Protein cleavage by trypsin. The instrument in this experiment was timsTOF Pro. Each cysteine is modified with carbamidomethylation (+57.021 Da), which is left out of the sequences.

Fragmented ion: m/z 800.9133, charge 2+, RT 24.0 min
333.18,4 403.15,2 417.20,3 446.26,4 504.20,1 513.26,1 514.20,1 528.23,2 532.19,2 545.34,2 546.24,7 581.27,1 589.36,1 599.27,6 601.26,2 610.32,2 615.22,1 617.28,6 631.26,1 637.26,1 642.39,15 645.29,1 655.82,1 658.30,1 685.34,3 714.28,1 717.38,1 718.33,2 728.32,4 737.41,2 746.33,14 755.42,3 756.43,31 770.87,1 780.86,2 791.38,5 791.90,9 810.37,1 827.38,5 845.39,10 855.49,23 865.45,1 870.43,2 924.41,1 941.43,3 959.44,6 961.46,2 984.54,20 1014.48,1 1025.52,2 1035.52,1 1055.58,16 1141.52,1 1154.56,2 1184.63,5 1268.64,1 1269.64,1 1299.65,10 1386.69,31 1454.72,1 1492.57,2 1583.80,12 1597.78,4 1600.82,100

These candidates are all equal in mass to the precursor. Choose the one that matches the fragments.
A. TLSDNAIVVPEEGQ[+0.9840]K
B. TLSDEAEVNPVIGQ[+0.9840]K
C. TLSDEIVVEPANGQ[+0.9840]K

The answer is B.

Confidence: high
Peaks accounted for: 333.18 y3; 446.26 y4; 545.34 y5; 642.39 y6; 756.43 y7; 855.49 y8; 984.54 y9; 1055.58 y10; 1184.63 y11; 1299.65 y12; 1386.69 y13; 417.20 b4; 546.24 b5; 617.28 b6; 746.33 b7; 845.39 b8; 959.44 b9; 1268.64 b12; 1454.72 b14; 685.34 y13-NH3++; 528.23 b5-H2O; 599.27 b6-H2O; 728.32 b7-H2O; 827.38 b8-H2O; 941.43 b9-H2O; 718.33 a7; 791.90 prec-H2O++; 1600.82 prec; 1269.64 b12 isotope